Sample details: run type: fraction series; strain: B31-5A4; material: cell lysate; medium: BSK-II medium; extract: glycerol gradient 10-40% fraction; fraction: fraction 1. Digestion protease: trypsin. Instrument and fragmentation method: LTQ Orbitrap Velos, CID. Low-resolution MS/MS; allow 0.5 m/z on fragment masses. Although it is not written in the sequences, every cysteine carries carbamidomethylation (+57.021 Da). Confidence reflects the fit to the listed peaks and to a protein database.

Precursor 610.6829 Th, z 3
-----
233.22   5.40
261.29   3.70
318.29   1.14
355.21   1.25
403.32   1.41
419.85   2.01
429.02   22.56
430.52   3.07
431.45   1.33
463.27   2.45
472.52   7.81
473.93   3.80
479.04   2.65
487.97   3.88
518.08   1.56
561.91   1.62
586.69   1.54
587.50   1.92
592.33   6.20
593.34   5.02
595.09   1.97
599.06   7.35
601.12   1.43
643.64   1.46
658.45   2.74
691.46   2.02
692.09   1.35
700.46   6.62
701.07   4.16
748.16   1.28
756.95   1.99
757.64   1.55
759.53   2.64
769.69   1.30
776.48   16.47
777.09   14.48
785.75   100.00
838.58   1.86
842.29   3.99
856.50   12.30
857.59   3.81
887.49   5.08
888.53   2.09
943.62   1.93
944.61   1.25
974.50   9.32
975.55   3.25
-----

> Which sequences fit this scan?
FLGLNDKVSPTADLIVK 0.99

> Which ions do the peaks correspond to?
y15^2+ (785.75), y8^2+ (429.02), y15-18^2+ (776.48), y8 (856.50), b9 (974.50), y13^2+ (700.46), a2 (233.22), b8 (887.49), b9^2+ (487.97), y8 isotope (857.59), b2 (261.29), b9 isotope (975.55), y6 (658.45), y7 (759.53), y9-18^2+ (463.27), b8 isotope (888.53), y13-18^2+ (691.46), y8-18^2+ (419.85), y9 (943.62), y9 isotope (944.61)

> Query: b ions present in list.
b2, b8 and b9.